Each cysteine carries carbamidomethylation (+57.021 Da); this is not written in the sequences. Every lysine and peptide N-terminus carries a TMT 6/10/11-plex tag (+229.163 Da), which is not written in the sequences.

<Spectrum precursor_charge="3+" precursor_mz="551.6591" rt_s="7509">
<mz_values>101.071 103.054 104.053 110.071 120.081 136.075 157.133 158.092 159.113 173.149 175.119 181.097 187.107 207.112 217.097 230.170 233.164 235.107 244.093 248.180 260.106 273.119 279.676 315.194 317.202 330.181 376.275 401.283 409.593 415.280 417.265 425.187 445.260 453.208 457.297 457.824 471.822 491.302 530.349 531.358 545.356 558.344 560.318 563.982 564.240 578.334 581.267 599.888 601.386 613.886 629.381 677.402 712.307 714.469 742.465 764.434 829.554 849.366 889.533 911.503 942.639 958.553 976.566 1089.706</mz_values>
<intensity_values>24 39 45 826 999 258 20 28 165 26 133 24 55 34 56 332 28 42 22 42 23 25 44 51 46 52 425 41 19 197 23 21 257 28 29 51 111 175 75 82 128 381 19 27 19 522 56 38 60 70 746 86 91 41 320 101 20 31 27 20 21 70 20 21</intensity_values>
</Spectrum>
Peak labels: 376.275 [y1], 491.302 [y2], 578.334 [y3], 677.402 [y4], 764.434 [y5], 911.503 [y6], 317.202 [b1], 445.260 [b2], 558.344 [b3], 629.381 [b4], 742.465 [b5], 889.533 [b6], 976.566 [b7], 560.318 [y3-H2O], 958.553 [b7-H2O], 417.265 [a2], 530.349 [a3], 601.386 [a4], 714.469 [a5], 159.113 [SV-CO internal], 187.107 [SV internal], 207.112 [FS-CO internal], 217.097 [FS-H2O internal], 235.107 [FS internal], 101.071 [immonium Q], 120.081 [immonium F], 230.170 [cleaved tag]
Shortlist:
1. SQLALFSVSDK: 99%
Molecular formula: C69[13C]8H127N15[15N]2O22
Calculated monoisotopic mass: 1651.9551 Da
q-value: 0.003
Cleavage: one end was not made by the enzyme
Order not shown by the fragments: none

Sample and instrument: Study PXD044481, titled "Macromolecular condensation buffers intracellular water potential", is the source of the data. Sample from Mus musculus. Recorded for this sample: material: primary lung fibroblasts; tmt channels: control, hypoosmotic, hyperosmotic, low temperature, high temperature (duplicates) mixed in one run. The peptides come from proteins digested with trypsin. Peptides were fragmented with HCD and the spectra were recorded on Q Exactive.